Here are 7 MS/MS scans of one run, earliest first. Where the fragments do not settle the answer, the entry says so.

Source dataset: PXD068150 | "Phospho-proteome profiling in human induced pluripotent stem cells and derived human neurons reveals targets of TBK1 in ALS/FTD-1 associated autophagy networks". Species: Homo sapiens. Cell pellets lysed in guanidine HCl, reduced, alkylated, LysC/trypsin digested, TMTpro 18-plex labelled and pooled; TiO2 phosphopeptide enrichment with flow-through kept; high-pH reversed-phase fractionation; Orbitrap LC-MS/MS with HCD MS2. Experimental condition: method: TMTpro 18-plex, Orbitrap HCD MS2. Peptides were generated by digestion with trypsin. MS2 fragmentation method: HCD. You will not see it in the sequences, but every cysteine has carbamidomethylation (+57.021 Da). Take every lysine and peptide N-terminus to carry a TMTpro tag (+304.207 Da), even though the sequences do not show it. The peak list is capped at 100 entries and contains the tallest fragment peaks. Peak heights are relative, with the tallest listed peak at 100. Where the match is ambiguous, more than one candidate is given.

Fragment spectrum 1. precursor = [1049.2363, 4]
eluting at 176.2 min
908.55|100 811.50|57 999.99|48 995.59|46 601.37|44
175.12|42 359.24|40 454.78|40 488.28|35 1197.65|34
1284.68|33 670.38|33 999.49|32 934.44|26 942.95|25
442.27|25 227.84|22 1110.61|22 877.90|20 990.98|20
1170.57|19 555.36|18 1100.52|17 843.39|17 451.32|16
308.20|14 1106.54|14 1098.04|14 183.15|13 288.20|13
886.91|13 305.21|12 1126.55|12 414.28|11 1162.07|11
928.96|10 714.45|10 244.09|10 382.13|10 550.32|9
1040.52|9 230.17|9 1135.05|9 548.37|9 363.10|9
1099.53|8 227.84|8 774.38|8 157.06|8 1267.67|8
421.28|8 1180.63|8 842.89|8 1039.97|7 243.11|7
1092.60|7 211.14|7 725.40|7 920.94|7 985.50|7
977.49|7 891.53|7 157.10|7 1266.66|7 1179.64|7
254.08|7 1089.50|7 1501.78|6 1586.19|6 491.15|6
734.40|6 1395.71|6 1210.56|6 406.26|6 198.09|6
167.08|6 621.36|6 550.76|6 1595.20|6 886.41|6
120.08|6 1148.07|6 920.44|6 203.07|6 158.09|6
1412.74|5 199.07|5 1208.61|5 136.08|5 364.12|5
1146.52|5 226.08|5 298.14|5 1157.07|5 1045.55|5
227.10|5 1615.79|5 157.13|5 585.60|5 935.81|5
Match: HLN[+0.9840]GEEDAGGREDSILVNGACS[+79.9663]DQSSDSPPILEAIR
Certainty: fairly confident, 90%
Other contenders: n/a
Molecular formula: C163[13C]7H275N48[15N]2O69PS | Precursor neutral mass: 4192.916 Da | Order not shown by the fragments: G4-E6, A8-D13, V17-N18, C21-D23
Matched peaks: 908.55 y8; 811.50 y7; 999.99 b16++; 995.59 y9; 601.37 y5; 175.12 y1; 359.24 y3; 454.78 y8++; 488.28 y4; 1197.65 y11; 1284.68 y12; 670.38 b3; 934.44 b15-H2O++; 442.27 b1; 1110.61 y10; 877.90 b14-H2O++; 990.98 b16-H2O++; 1170.57 b20++; 555.36 b2; 1100.52 b7; 843.39 b13++; 308.20 internal-PPI; 1106.54 b18++; 1098.04 b18-NH3++; 183.15 internal-PI-CO; 288.20 y2; 886.91 b14++; 305.21 whole tag; 1126.55 b19-NH3++; 414.28 a1; 1162.07 b20-NH3++; 714.45 y6; 244.09 internal-DQ; 550.32 internal-PPILE; 1040.52 b17-H2O++; 1135.05 b19++; 1267.67 y12-H2O M+1; 421.28 internal-PPIL; 1180.63 y11-H2O M+1; 243.11 internal-NGA; 1092.60 y10-H2O; 211.14 internal-PI; 985.50 b6; 891.53 y8-NH3; 1266.66 y12-H2O; 1179.64 y11-H2O; 1395.71 y13-NH3; 1210.56 b9-H2O; 406.26 y7++; 621.36 internal-PPILEA; 550.76 b7++; 203.07 internal-DS; 158.09 y1-NH3; 1412.74 y13; 1146.52 y21-NH3++

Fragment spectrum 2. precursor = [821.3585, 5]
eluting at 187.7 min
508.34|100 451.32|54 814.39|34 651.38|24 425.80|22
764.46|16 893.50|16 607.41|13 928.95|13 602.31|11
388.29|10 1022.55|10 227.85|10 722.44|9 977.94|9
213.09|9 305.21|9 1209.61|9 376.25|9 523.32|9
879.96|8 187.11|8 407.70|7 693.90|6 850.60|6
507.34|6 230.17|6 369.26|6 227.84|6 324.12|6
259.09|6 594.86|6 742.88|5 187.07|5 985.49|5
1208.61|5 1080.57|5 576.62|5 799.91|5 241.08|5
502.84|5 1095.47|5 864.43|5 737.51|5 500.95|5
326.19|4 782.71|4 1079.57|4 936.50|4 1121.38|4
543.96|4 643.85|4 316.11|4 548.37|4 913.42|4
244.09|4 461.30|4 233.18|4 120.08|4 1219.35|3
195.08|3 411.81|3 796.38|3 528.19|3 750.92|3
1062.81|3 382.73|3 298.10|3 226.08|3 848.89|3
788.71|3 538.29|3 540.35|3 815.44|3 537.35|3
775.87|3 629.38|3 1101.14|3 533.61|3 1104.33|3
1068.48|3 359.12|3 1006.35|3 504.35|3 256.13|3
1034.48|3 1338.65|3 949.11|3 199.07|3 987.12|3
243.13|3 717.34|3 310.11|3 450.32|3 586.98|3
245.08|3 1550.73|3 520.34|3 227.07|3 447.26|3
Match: KLPGS[+79.9663]DS[+79.9663]ENEELLNGHAS[+79.9663]DS[+79.9663]ENEDVGK
Certainty: confident, 98%
Other contenders: n/a
Molecular formula: C140[13C]21H263N37[15N]6O72P4 | Precursor neutral mass: 4101.756 Da | Order not shown by the fragments: P3-G4, S5-D6, S7-N9, L13-E23
Matched peaks: 508.34 y2; 451.32 y1; 425.80 b2++; 607.41 y3; 928.95 b11-H3PO4++; 722.44 y4; 977.94 b11++; 305.21 whole tag; 850.60 b2; 369.26 b1++; 594.86 b6-H3PO4++; 742.88 b8-H3PO4++; 985.49 b12-H3PO4++; 799.91 b9-H3PO4++; 502.84 b4++; 864.43 b10-H3PO4++; 737.51 b1; 643.85 b6++; 913.42 b10++; 848.89 b9++; 537.35 b5-H3PO4++; 359.12 internal-NED; 1034.48 b12++

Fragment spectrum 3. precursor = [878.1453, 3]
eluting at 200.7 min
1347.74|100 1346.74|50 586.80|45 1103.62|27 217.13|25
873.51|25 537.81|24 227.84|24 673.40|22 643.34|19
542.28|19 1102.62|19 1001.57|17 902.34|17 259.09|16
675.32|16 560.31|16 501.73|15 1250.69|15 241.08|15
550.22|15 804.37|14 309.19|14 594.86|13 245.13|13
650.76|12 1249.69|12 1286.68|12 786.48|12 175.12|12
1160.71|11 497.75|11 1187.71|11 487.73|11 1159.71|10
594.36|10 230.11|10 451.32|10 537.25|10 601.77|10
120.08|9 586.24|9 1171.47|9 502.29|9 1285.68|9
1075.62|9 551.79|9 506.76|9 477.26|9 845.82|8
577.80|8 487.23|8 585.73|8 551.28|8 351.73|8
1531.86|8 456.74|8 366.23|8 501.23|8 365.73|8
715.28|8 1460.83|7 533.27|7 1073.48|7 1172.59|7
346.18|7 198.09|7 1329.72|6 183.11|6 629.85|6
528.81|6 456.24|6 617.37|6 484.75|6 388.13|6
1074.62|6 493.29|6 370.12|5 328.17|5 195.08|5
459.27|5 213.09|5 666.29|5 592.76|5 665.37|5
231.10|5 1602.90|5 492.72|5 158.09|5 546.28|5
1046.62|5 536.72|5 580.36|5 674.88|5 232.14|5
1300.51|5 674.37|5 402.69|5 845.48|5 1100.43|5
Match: RSS[+79.9663]LTTAALPFTQSILTQVGR with an M+1 precursor
Certainty: leaning, 65%
Other contenders: RS[+79.9663]SLTTAALPFTQSILTQVGR with an M+1 precursor, doubtful, 30%
Precursor neutral mass: 2631.414 Da (M+1 peak)
Matched peaks, assuming the first: 1347.74 y12 M+1; 1346.74 y12; 586.80 b8++; 1103.62 y10 M+1; 873.51 y8; 537.81 b8-H3PO4++; 673.40 y6; 643.34 b9++; 542.28 b7-H2O++; 1102.62 y10; 1001.57 y9; 560.31 y5; 1250.69 y11 M+1; 309.19 b3-H3PO4++; 594.86 b9-H3PO4++ M+1; 1249.69 y11; 1286.68 b9 M+1; 786.48 y7; 175.12 y1; 1187.71 b9-H3PO4; 594.36 b9-H3PO4++; 120.08 immonium F; 502.29 b7-H3PO4++; 1285.68 b9; 1075.62 b8-H3PO4 M+1; 551.79 b7++ M+1; 506.76 b6-H2O++; 577.80 b8-H2O++; 551.28 b7++; 456.74 b5-H2O++ M+1; 366.23 b4-H3PO4++ M+1; 365.73 b4-H3PO4++; 1172.59 b8; 346.18 internal-PFT; 456.24 b5-H2O++; 617.37 b3-H3PO4; 1074.62 b8-H3PO4; 328.17 internal-PFT-H2O; 459.27 y4; 158.09 y1-NH3; 232.14 y2

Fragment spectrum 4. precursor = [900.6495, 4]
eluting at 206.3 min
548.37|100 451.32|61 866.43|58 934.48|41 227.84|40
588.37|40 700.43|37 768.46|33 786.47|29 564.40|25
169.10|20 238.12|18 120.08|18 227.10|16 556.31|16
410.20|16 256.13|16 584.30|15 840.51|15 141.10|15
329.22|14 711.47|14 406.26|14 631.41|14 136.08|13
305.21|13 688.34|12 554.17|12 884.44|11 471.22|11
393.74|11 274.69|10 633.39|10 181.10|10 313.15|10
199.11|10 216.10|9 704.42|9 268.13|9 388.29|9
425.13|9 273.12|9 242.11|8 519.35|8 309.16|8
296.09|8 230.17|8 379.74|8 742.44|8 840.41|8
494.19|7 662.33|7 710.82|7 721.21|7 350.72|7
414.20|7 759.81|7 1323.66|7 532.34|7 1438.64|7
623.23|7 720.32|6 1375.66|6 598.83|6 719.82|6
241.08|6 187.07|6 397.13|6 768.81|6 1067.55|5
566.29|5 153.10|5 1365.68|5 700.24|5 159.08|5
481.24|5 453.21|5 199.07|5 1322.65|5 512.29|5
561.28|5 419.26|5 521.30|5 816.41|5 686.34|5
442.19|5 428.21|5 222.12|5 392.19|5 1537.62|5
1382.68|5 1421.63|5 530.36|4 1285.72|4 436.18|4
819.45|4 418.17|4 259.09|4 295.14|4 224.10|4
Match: TLS[+79.9663]PTPASATAPTSQGIPT[+79.9663]S[+79.9663]DEEST[+79.9663]PK
Certainty: tentative, 50%
Other contenders: TLS[+79.9663]PTPASATAPTSQGIPTS[+79.9663]DEES[+79.9663]T[+79.9663]PK, doubtful, 20%; TLS[+79.9663]PTPASATAPTSQGIPT[+79.9663]SDEES[+79.9663]T[+79.9663]PK, doubtful, 10%
Precursor neutral mass: 3598.569 Da
Matched peaks, assuming the first: 548.37 y2; 451.32 y1; 866.43 b5-H2O; 588.37 b3-H3PO4; 786.47 b5-H3PO4; 238.12 internal-PAS-H2O; 256.13 internal-PAS; 584.30 internal-PTSQGI; 406.26 b1; 631.41 y3-H3PO4; 305.21 whole tag; 884.44 b5; 471.22 internal-PTSQG; 274.69 y2++; 273.12 internal-SQG; 519.35 b2; 414.20 internal-PTSQ; 768.81 y10-H3PO4++; 816.41 y4; 686.34 b3; 428.21 internal-PASAT; 1382.68 b11; 530.36 y2-H2O

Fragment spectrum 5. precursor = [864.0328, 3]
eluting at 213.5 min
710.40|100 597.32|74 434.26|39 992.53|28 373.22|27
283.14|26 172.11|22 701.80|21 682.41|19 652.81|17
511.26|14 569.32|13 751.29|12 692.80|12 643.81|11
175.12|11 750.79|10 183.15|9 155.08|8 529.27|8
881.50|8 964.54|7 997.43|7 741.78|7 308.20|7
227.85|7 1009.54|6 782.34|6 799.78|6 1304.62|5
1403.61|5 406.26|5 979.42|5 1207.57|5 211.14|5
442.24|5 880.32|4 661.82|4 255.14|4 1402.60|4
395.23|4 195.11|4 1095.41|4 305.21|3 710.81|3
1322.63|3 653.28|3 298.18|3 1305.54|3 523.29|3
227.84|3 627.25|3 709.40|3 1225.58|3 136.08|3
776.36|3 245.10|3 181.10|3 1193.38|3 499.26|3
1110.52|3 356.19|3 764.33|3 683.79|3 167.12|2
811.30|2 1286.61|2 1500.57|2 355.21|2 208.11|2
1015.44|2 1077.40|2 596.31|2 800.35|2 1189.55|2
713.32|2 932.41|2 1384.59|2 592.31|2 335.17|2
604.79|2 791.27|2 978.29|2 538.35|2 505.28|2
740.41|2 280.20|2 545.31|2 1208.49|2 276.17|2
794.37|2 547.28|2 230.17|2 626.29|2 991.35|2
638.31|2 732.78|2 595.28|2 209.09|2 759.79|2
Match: EYIPGQPPLSQS[+79.9663]S[+79.9663]DSS[+79.9663]PTR
Certainty: leaning, 80%
Other contenders: EYIPGQPPLS[+79.9663]QSS[+79.9663]DSS[+79.9663]PTR, doubtful, 10%
Precursor neutral mass: 2589.077 Da
Matched peaks, assuming the first: 710.40 b3; 597.32 b2; 434.26 b1; 992.53 b6; 373.22 y3; 283.14 internal-PGQ; 682.41 a3; 569.32 a2; 751.29 y13-H3PO4++ M+1; 175.12 y1; 750.79 y13-H3PO4++; 183.15 internal-IP-CO; 155.08 internal-PG; 529.27 y5-H3PO4; 964.54 a6; 308.20 internal-PPL; 799.78 y13++; 406.26 a1; 211.14 internal-IP; 442.24 y4-H3PO4; 395.23 internal-PPLS; 195.11 internal-PP; 305.21 whole tag; 298.18 internal-PLS; 523.29 internal-PPLSQ; 627.25 y5; 136.08 immonium Y; 1193.38 y10-H3PO4; 356.19 y3-NH3; 167.12 internal-PP-CO; 811.30 y7-H3PO4; 1500.57 y13-H3PO4; 355.21 y3-H2O; 791.27 y13-NH3++; 978.29 y8-H3PO4; 276.17 y2

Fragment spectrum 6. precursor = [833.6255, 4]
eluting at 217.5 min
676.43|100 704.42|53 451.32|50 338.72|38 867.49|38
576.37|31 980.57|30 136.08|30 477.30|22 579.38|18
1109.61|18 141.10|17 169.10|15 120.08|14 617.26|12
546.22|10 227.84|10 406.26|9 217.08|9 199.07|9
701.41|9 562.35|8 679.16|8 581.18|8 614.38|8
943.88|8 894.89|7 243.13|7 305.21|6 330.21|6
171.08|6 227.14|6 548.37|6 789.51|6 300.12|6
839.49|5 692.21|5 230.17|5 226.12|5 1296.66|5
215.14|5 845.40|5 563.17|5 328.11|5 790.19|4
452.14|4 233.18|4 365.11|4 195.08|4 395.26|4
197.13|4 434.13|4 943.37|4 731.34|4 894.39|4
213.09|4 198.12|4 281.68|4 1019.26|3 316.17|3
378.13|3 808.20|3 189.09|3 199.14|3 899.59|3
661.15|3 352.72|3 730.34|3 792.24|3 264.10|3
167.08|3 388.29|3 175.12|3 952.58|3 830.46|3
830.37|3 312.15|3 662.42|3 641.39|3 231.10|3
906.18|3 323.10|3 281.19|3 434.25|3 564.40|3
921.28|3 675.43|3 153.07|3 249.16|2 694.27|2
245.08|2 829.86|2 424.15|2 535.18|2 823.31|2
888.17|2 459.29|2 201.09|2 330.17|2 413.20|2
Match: TAVQYIES[+79.9663]S[+79.9663]DS[+79.9663]EEIETSELPQK
Certainty: tentative, 40%
Other contenders: TAVQYIESS[+79.9663]DS[+79.9663]EEIETS[+79.9663]ELPQK, doubtful, 5%; TAVQYIESSDS[+79.9663]EEIET[+79.9663]S[+79.9663]ELPQK, doubtful, 5%; TAVQYIESS[+79.9663]DSEEIET[+79.9663]S[+79.9663]ELPQK, doubtful, 5%
Precursor neutral mass: 3330.473 Da
Matched peaks, assuming the first: 676.43 y3; 704.42 b4; 451.32 y1; 338.72 y3++; 867.49 b5; 576.37 b3; 980.57 b6; 136.08 immonium Y; 477.30 b2; 579.38 y2; 1109.61 b7; 406.26 b1; 217.08 internal-SE; 199.07 internal-SE-H2O; 562.35 y2-NH3; 243.13 internal-IE; 305.21 whole tag; 330.21 y3-NH3++; 171.08 internal-TS-H2O; 548.37 a3; 789.51 y4; 839.49 a5; 226.12 internal-PQ; 215.14 internal-IE-CO; 395.26 y4++; 213.09 internal-ET-H2O; 198.12 internal-PQ-CO; 281.68 y2-NH3++; 189.09 internal-TS; 952.58 a6; 312.15 internal-SEL-H2O; 231.10 internal-ET; 459.29 b2-H2O; 330.17 internal-SEL

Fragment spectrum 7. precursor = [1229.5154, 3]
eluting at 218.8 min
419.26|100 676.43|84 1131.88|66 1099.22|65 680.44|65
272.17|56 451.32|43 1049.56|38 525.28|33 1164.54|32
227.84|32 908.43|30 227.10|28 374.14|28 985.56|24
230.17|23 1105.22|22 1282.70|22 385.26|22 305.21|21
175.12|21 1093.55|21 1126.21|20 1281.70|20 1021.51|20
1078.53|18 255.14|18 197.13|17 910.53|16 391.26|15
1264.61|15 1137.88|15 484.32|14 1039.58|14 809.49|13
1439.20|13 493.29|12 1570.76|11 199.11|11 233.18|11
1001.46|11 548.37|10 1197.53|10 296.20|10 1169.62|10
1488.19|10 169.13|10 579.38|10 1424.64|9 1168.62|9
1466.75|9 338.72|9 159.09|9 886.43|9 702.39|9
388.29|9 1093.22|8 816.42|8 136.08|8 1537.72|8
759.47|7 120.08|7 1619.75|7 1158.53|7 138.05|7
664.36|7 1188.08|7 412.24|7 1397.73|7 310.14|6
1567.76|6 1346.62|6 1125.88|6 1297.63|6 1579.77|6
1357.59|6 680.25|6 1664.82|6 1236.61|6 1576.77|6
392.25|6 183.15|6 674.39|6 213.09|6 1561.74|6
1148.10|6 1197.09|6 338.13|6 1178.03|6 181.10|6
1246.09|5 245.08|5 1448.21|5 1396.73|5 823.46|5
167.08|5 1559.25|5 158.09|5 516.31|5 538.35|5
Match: NPWS[+79.9663]DDES[+79.9663]KS[+79.9663]ES[+79.9663]DLEETEPVVIPR
Certainty: fairly confident, 95%
Other contenders: n/a
Molecular formula: C133[13C]14H234N32[15N]4O65P4 | Precursor neutral mass: 3685.524 Da | Order not shown by the fragments: S4-S12, P19-V20
Matched peaks: 419.26 b1; 680.44 y6; 272.17 y2; 1282.70 y11 M+1; 385.26 y3; 305.21 whole tag; 175.12 y1; 1281.70 y11; 255.14 y2-NH3; 910.53 y8; 391.26 a1; 484.32 y4; 1039.58 y9; 809.49 y7; 1001.46 b6-H3PO4; 296.20 internal-PVV; 1169.62 y10 M+1; 1168.62 y10; 159.09 immonium W; 886.43 b5-H3PO4; 702.39 b3; 1397.73 y12 M+1; 674.39 a3; 1396.73 y12; 158.09 y1-NH3; 516.31 b2